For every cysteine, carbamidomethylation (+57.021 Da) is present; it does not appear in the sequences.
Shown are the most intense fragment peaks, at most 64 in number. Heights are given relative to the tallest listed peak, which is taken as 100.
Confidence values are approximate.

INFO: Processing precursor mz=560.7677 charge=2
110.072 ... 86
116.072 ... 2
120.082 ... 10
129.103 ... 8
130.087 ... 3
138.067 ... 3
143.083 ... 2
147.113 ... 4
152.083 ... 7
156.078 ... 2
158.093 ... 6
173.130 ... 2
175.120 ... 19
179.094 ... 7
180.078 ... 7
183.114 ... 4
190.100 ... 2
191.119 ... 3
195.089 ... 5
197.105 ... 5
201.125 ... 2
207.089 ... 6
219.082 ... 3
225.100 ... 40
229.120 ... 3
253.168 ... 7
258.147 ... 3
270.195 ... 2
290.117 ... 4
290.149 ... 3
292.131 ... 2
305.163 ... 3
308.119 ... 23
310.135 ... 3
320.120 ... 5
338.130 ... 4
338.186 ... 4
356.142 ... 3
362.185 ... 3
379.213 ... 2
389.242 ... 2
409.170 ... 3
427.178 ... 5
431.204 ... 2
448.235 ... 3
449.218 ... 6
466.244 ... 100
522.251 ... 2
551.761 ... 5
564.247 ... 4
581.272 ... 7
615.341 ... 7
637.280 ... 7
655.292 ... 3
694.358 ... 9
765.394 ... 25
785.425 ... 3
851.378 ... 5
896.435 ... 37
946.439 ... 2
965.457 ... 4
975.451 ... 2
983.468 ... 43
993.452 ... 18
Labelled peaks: 110.072 H immonium | 120.082 F immonium | 158.093 y(1)-17 | 175.120 y(1) | 197.105 a(2) | 201.125 int(ID-28) | 207.089 b(2)-18 | 219.082 int(SM) | 225.100 b(2) | 229.120 int(ID) | 290.117 int(SMA) | 292.131 int(SGF) | 305.163 y(2)-17 | 338.130 b(3)-18 | 356.142 b(3) | 362.185 y(3)-17 | 379.213 y(3) | 409.170 b(4)-18 | 427.178 b(4) | 448.235 y(4)-18 | 449.218 y(4)-17 | 466.244 y(4) | 522.251 b(5)-18 | 551.761 p-18(2+) | 564.247 y(5)-17 | 581.272 y(5) | 637.280 b(6)-18 | 655.292 b(6) | 694.358 y(6) | 765.394 y(7) | 896.435 y(8) | 965.457 y(9)-18 | 983.468 y(9)
Peptide: HSMAIDSGFR 99%
Error: +6.9 ppm | Explained intensity: 75% | Bond coverage: 8 of 9 | Protein: tRNA wybutosine-synthesizing protein 3 homolog (TYW3, Q6IPR3) | Position in protein: 119-128 | Protein's organism: Homo sapiens | Order not fixed by the main ion series: G8-F9

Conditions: In terms of species, the sample is from Homo sapiens. Fragmentation technique: HCD.